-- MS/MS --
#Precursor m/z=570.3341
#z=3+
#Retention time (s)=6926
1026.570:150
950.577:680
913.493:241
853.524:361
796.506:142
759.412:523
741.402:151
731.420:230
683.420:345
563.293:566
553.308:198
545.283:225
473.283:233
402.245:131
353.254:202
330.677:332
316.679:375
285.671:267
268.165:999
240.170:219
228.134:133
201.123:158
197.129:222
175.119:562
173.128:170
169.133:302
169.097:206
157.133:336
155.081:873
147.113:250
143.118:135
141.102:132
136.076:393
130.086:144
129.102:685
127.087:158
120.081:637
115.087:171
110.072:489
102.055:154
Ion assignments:
110.072 immonium H
127.087 internal GP-CO
141.102 internal PA-CO
155.081 internal GP
169.097 internal PA
169.133 internal PV-CO
175.119 y1
197.129 internal PV
228.134 internal VQ
268.165 internal GPL
285.671 y5++
330.677 b7++
402.245 y3
473.283 y4
545.283 b6-H2O
553.308 y5-NH3
563.293 b6
683.420 y6
731.420 a8
741.402 b8-H2O
759.412 b8
796.506 y7
853.524 y8
913.493 b10
950.577 y9
1026.570 b11
Peptide candidates:
  TGHGPLPVPGLLPAVQR (confident, 99%)
PTMs: none
Mass error: +1.2 ppm
Share of listed intensity explained: 69%
Protein: Zinc finger CCCH domain-containing protein 6 (ZC3H6, P61129)
Location: 650-666
Taxon: Homo sapiens
Precursor neutral mass: 1707.980 Da

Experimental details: Species sampled: Homo sapiens. The sample: material: peripheral blood mononuclear cells; treatment: inflammatory stimulation plus dexamethasone; extract: nuclear proteins; method: Q Exactive LC-MS/MS. Peptides were produced with trypsin as the protease. Fragmentation was carried out by HCD.